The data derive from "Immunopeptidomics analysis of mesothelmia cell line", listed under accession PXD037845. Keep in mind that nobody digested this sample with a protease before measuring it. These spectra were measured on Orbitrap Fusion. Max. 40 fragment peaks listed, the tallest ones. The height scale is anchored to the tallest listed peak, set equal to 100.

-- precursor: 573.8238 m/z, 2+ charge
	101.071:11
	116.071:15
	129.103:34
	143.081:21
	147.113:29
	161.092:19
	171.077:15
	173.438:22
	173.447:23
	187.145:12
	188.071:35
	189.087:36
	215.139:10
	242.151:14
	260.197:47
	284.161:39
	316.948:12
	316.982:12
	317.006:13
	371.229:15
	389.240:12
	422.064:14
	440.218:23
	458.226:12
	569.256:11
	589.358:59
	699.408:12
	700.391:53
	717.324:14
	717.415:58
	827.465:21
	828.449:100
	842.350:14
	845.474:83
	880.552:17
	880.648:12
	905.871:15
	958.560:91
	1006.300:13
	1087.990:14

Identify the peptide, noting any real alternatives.
STLQQSLELK
Est. probability: 99%

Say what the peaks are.
| m/z | ion |
|---|---|
| 101.071 | imm. Q |
| 129.103 | y1-H2O |
| 147.113 | y1 |
| 161.092 | a2 |
| 171.077 | b2-H2O |
| 187.145 | int. TL-CO |
| 189.087 | b2 |
| 215.139 | int. TL |
| 242.151 | int. LQ |
| 260.197 | y2 |
| 284.161 | b3-H2O |
| 371.229 | y3-H2O |
| 389.240 | y3 |
| 458.226 | int. QSLE |
| 589.358 | y5 |
| 699.408 | y6-H2O |
| 700.391 | y6-NH3 |
| 717.415 | y6 |
| 827.465 | y7-H2O |
| 828.449 | y7-NH3 |
| 845.474 | y7 |
| 958.560 | y8 |

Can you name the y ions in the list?
y1, y2, y3, y5, y6, y7 and y8.